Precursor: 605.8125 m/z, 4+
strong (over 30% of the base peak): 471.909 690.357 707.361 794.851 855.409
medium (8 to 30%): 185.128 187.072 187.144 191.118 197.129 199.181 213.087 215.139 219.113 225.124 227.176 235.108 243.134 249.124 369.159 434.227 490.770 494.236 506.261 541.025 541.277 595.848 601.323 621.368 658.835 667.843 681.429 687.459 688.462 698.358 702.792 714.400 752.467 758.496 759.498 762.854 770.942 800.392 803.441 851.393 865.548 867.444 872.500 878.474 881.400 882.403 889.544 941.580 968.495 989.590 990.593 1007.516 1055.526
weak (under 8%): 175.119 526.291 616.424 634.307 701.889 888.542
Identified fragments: 506.261 y4, 872.500 y7 +PLR, 601.323 y10^2 +QNS, 658.835 y11^2 +D, 707.361 y12^2 +P, 471.909 y12^3, 800.392 y14^2 +GE, 494.236 b4, 878.474 b8, 1007.516 b9 +E, 698.358 y12-H2O^2, 690.357 b6-H2O, 803.441 b7-H2O
Putative peptide: DLHQLTIGEPDQNSPLRPFDK
Estimated probability: 0.90
PTMs: none; Chemical formula: C106H166N30O35; Monoisotopic mass: 2419.2132 Da; Mass error: +3.2 ppm; Share of listed intensity explained: 31%; Bond coverage: 8 of 20; Neutral mass: 2419.221 Da; Order taken from the database: D1-Q4, L5-I7, Q12-S14, P15-R17, P18-K21

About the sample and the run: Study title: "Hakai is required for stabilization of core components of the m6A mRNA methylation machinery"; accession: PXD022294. Sample: Drosophila melanogaster. Sample details: strain: S2R+; material: cells; silac mix: Hakai knockdown (heavy) vs lacZ control knockdown (light), forward. Digested with trypsin. Instrument used: Q Exactive Plus. Fragmentation used: HCD.